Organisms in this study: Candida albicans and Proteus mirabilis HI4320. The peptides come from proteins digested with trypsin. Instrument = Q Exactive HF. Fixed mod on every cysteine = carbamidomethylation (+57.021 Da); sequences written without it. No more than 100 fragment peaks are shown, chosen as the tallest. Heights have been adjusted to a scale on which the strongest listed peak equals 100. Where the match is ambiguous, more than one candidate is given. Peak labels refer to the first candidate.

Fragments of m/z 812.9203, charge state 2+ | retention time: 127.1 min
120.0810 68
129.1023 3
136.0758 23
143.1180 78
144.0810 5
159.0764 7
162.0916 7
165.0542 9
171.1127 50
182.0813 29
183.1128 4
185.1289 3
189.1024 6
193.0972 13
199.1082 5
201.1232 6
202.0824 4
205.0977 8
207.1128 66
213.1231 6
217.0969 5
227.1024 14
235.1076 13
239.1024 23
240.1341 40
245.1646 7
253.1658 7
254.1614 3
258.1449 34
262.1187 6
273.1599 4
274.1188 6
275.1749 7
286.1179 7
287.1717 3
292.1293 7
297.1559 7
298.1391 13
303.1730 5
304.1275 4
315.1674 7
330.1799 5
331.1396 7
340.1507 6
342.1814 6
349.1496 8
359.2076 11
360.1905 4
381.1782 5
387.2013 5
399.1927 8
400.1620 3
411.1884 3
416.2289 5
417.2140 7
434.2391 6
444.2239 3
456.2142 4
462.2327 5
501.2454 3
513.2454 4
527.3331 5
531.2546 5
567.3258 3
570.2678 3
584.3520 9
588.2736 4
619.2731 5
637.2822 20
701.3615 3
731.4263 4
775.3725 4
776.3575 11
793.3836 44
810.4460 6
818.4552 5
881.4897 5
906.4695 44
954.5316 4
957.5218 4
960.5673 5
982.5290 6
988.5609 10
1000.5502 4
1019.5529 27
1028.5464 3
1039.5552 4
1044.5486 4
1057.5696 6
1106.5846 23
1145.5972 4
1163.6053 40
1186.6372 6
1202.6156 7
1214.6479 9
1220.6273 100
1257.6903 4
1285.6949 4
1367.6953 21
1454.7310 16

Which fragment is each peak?
- 182.0813: y_1 +Y
- 239.1024: y_2 +G
- 340.1507: y_3 +T
- 411.1884: y_4 +A
- 637.2822: y_6 +PE
- 793.3836: y_7 +R
- 906.4695: y_8 +I
- 1019.5529: y_9 +L
- 1106.5846: y_10 +S
- 1163.6053: y_11 +G
- 1220.6273: y_12 +G
- 1367.6953: y_13 +F
- 1454.7310: y_14 +S
- 171.1127: b_2 +GL
- 258.1449: b_3 +S
- 462.2327: b_5 +FG
- 988.5609: b_10
- 1214.6479: b_12 +PE
- 1285.6949: b_13 +A
- 619.2731: y_6-18
- 775.3725: y_7-18
- 776.3575: y_7-17
- 1145.5972: y_11-18
- 1202.6156: y_12-18
- 240.1341: b_3-18
- 387.2013: b_4-18
- 444.2239: b_5-18
- 501.2454: b_6-18
- 588.2736: b_7-18
- 701.3615: b_8-18
- 143.1180: a_2
- 434.2391: a_5
- 960.5673: a_10
- 1257.6903: a_13
- 159.0764: int. TG
- 183.1128: int. LS-18
- 199.1082: int. PE-28
- 201.1232: int. LS
- 202.0824: int. GGS
- 205.0977: int. FG
- 207.1128: int. SF-28
- 217.0969: int. SF-18
- 227.1024: int. PE
- 235.1076: int. SF
- 254.1614: int. RP
- 262.1187: int. FGG
- 274.1188: int. SFG-18
- 292.1293: int. SFG
- 298.1391: int. PEA
- 315.1674: int. GGSL
- 349.1496: int. SFGG
- 120.0810: immonium F
- 136.0758: immonium Y

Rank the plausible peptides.
GLSFGGSLIRPEATGY 0.99

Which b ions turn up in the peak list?
b2, b3, b5, b10, b12 and b13.

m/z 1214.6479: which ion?
m/z 1214.6479 is identified as b_12, representing the first 12 residues (GLSFGGSLIRPE), charge 1+.

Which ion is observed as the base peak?
Identity of m/z 1220.6273: y_12 - the last 12 residues (GGSLIRPEATGY), charge 1+.

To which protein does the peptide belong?
Glutamate dehydrogenase (gdhA, B4F018, Proteus mirabilis), residues 198 to 213.